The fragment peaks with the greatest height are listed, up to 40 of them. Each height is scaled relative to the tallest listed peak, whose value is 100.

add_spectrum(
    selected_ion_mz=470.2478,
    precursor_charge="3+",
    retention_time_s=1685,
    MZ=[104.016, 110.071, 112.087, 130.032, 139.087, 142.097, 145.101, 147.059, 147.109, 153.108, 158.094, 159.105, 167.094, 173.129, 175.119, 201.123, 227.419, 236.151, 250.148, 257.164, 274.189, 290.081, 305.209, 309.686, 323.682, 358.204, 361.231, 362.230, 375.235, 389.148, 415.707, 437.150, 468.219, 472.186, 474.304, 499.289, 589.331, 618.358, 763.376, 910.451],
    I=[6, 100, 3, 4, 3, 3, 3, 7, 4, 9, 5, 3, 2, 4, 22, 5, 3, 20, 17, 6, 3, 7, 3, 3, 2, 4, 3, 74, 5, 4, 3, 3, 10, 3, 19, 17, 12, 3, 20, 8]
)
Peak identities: imm(H) at 110.071, imm(R-NH3) at 112.087, y1-NH3 at 158.094, int. VT-CO at 173.129, y1 at 175.119, int. VT at 201.123, b2^2 at 250.148, y2-NH3 at 257.164, y2 at 274.189, int. C(pam)D at 290.081, b3^2 at 323.682, y3-NH3 at 358.204, b1 at 362.230, y3 at 375.235, int. C(pam)DV at 389.148, int. FC(pam)D at 437.150, b5^2 at 468.219, y4 at 474.304, b2 at 499.289, y5 at 589.331, a3 at 618.358, y6 at 763.376, y7 at 910.451
Shortlist:
* (itraq8)-GHFC(pam)DVTVR - strong, 90%
Calculated mass: 1407.7236 Da | Cleavages seen: 8 of 8 | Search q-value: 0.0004 | Order taken from the database: none

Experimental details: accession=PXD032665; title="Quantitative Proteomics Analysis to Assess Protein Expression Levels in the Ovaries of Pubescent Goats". Sample origin: Capra hircus. Conditions of this sample: strain: Anhui white goat; material: ovary; itraq mix: prepubertal and pubertal ovaries. The enzyme used for digestion was trypsin. Measurements were performed with Q Exactive HF as the instrument.